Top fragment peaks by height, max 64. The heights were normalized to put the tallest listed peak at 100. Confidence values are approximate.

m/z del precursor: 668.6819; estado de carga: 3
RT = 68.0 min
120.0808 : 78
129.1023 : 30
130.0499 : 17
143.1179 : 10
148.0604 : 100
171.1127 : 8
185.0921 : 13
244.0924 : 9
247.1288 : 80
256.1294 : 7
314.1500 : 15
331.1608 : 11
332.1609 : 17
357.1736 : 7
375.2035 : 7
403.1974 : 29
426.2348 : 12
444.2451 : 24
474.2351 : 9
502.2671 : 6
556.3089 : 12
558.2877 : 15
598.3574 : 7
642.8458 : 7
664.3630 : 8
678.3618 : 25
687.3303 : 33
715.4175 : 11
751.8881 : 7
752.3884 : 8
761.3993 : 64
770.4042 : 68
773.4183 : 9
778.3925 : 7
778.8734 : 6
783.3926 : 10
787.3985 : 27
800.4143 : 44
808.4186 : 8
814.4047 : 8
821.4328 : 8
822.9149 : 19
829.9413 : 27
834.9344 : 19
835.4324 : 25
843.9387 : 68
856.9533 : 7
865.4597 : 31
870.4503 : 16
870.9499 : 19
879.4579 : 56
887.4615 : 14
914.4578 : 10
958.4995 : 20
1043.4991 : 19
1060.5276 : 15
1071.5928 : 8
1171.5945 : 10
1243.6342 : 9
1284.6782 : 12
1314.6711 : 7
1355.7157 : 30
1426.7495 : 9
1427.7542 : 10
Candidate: SDKLNEINEKIAPSFAVE
Estimated confidence: confident, 99%
Alternative assignments: none close
PTMs: none | Chemical formula: C88H142N22O31 | Calculated monoisotopic mass: 2003.0211 Da | Precursor mass error: +1.4 ppm | Backbone bonds with an ion: 14 of 17 | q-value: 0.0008 | Protein match: Carbamoyl-phosphate synthase [ammonia], mitochondrial (CPS1, P31327) | Organism: Homo sapiens | Residues whose order the peaks leave open: S1-K3, P13-S14
Peak assignments:
120.0808 immonium F
130.0499 y1-H2O
143.1179 int. AV-CO
148.0604 y1
171.1127 int. AV
185.0921 int. PS
244.0924 int. NE
247.1288 y2
256.1294 int. APS
314.1500 int. PSF-H2O
331.1608 b3
332.1609 int. PSF
403.1974 int. APSF
426.2348 b4-H2O
444.2451 b4
502.2671 int. PSFAV
558.2877 b5
642.8458 b11++
678.3618 b12++
687.3303 b6
761.3993 b14-H2O++
770.4042 b14++
783.3926 b7-NH3
800.4143 b7
834.9344 b15-H2O++
835.4324 b15-NH3++
843.9387 b15++
870.4503 b16-H2O++
870.9499 b16-NH3++
879.4579 b16++
914.4578 b8
1043.4991 b9
1171.5945 b10
1284.6782 b11
1355.7157 b12

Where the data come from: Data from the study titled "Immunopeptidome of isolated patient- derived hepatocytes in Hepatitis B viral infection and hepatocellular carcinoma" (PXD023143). Sample origin: Homo sapiens. The sample: extract: HLA-I bound peptides (immunoprecipitation). No protease digestion was performed before the peptides were measured. Mass spectrometer: Orbitrap Fusion Lumos. Fragmentation method: HCD.